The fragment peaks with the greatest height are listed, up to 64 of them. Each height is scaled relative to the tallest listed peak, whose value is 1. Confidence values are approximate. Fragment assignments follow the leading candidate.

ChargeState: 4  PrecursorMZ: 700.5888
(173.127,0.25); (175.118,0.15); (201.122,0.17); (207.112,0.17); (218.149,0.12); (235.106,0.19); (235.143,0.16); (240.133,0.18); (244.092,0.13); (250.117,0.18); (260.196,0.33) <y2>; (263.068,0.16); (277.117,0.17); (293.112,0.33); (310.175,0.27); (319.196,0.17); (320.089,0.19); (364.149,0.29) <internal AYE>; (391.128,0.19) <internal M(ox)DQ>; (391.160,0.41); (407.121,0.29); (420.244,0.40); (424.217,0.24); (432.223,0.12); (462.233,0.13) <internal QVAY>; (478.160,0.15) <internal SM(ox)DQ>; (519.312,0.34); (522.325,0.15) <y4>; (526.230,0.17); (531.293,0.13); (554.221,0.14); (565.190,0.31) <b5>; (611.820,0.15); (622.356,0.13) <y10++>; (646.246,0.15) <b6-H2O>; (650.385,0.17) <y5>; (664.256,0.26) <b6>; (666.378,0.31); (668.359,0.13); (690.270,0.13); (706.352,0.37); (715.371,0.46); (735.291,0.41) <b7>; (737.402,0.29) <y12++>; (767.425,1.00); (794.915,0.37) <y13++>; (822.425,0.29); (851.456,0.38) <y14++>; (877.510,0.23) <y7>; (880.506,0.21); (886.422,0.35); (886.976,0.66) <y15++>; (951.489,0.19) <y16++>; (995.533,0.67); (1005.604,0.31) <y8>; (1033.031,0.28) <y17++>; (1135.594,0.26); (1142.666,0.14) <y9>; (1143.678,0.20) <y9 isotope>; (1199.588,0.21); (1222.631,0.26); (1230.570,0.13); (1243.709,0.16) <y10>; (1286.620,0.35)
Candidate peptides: {"SSM(ox)DQVAYEALDTETHKNIQYVLK": "99%"}
Modified residues: oxidation on M3 | Elemental formula: C121H191N31O43S | Monoisotopic mass: 2798.3433 Da | Error: -6.1 ppm | Backbone bonds with an ion: 15 of 23 | Species: Flavobacterium johnsoniae | Residues whose order the peaks leave open: S1-Q5, T13-E14, N18-I19, Y21-V22, L23-K24

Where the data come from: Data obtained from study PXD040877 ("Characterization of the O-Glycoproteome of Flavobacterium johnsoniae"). Organism: Flavobacterium johnsoniae UW101. The sample: strain: UW101; material: soluble fraction; extract: SDS-PAGE gel bands, trypsin digest. Digested with trypsin. Which instrument? Orbitrap Fusion Lumos.